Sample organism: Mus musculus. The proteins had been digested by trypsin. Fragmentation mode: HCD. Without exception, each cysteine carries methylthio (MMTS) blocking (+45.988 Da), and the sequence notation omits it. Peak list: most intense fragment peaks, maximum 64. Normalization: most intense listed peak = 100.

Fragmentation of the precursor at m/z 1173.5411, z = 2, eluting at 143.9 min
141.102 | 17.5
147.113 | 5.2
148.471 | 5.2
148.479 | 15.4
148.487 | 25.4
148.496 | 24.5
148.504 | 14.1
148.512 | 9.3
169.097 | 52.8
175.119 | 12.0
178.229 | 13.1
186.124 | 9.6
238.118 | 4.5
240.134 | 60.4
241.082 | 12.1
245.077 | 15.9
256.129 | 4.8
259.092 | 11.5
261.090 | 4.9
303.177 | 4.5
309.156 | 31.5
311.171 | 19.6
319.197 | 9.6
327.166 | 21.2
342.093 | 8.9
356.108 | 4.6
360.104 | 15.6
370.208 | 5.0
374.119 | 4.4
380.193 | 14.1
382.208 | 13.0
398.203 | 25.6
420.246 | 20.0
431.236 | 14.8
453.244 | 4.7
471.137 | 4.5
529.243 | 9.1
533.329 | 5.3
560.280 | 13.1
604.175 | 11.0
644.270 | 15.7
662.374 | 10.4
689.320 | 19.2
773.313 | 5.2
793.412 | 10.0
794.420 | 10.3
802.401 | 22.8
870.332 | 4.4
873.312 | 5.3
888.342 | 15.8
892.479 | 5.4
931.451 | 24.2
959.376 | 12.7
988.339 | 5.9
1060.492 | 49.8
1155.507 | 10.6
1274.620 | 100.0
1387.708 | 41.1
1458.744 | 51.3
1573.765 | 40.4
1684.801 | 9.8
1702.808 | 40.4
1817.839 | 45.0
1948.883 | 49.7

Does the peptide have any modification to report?
None.

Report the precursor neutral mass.
Take the m/z, subtract 1.00728, multiply what remains by 2, and you get 2345.068 Da.

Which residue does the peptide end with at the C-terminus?
Arginine, i.e. R.

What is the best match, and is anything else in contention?
- PAASAMDEDALTLEELEEQQR | secure

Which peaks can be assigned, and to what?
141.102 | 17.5 a2
147.113 | 5.2 n/a
148.471 | 5.2 n/a
148.479 | 15.4 n/a
148.487 | 25.4 n/a
148.496 | 24.5 n/a
148.504 | 14.1 n/a
148.512 | 9.3 n/a
169.097 | 52.8 b2
175.119 | 12.0 y1
178.229 | 13.1 n/a
186.124 | 9.6 n/a
238.118 | 4.5 n/a
240.134 | 60.4 b3
241.082 | 12.1 internal EE-H2O
245.077 | 15.9 internal DE
256.129 | 4.8 n/a
259.092 | 11.5 internal EE
261.090 | 4.9 n/a
303.177 | 4.5 y2
309.156 | 31.5 b4-H2O
311.171 | 19.6 n/a
319.197 | 9.6 n/a
327.166 | 21.2 b4
342.093 | 8.9 internal DED-H2O
356.108 | 4.6 n/a
360.104 | 15.6 internal DED
370.208 | 5.0 a5
374.119 | 4.4 n/a
380.193 | 14.1 b5-H2O
382.208 | 13.0 n/a
398.203 | 25.6 b5
420.246 | 20.0 n/a
431.236 | 14.8 y3
453.244 | 4.7 n/a
471.137 | 4.5 n/a
529.243 | 9.1 b6
533.329 | 5.3 n/a
560.280 | 13.1 y4
604.175 | 11.0 n/a
644.270 | 15.7 b7
662.374 | 10.4 n/a
689.320 | 19.2 y5
773.313 | 5.2 b8
793.412 | 10.0 n/a
794.420 | 10.3 n/a
802.401 | 22.8 y6
870.332 | 4.4 b9-H2O
873.312 | 5.3 n/a
888.342 | 15.8 b9
892.479 | 5.4 n/a
931.451 | 24.2 y7
959.376 | 12.7 b10
988.339 | 5.9 n/a
1060.492 | 49.8 y8
1155.507 | 10.6 b12-H2O
1274.620 | 100.0 y10
1387.708 | 41.1 y11
1458.744 | 51.3 y12
1573.765 | 40.4 y13
1684.801 | 9.8 y14-H2O
1702.808 | 40.4 y14
1817.839 | 45.0 y15
1948.883 | 49.7 y16

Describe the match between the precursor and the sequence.
The theoretical value, m/z 1173.5419, yields a relative error of -0.7 ppm.

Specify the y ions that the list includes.
y1, y2, y3, y4, y5, y6, y7, y8, y10, y11, y12, y13, y14, y15 and y16.